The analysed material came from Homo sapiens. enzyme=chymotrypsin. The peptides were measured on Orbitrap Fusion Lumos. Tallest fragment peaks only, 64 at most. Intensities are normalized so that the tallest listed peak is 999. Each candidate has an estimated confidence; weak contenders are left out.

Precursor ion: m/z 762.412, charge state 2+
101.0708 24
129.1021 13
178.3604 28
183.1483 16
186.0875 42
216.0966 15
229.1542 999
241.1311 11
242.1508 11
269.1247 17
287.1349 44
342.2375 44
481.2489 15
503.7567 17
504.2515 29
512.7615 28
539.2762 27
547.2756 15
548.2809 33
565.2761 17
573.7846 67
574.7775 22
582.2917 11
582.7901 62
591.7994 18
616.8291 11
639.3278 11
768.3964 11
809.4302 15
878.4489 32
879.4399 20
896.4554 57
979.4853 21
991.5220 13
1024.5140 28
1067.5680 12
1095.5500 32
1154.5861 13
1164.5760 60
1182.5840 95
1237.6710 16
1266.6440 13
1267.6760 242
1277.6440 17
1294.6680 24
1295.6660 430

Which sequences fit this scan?
  ANTPDRLQQASLPL, very high, 99%

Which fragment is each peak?
y2 (229.1542) | y3 (342.2375) | b2 (186.0875) | b3 (287.1349) | b7 (768.3964) | b8 (896.4554) | b9 (1024.5140) | b9^2+ (512.7615) | b10 (1095.5500) | b10^2+ (548.2809) | b11 (1182.5840) | b11^2+ (591.7994) | b12 (1295.6660) | b3-18 (269.1247) | b8-18 (878.4489) | b9-18^2+ (503.7567) | b9-17^2+ (504.2515) | b10-18^2+ (539.2762) | b11-18 (1164.5760) | b11-18^2+ (582.7901) | b12-18^2+ (639.3278) | a11 (1154.5861) | a12 (1267.6760) | int(NT) (216.0966) | int(LQ) (242.1508) | imm(Q) (101.0708)

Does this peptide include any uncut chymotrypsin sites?
1 found, after L7.

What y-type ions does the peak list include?
y2 and y3.

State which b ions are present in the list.
b2, b3, b7, b8, b9, b10, b11 and b12.